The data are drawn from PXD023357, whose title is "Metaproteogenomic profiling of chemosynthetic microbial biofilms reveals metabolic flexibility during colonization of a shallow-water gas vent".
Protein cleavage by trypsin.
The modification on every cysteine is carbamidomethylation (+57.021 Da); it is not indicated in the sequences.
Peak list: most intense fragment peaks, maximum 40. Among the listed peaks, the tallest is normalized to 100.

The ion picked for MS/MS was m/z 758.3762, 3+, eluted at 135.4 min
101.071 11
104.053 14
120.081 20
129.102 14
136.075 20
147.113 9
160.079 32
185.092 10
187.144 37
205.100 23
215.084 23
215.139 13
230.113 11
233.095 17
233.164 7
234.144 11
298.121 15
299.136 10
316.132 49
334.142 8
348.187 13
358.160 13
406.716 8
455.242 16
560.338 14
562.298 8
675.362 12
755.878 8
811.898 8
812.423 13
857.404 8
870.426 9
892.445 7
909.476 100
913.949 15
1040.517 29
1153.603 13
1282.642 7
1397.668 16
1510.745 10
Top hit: unknown
Precursor neutral mass: 2272.107 Da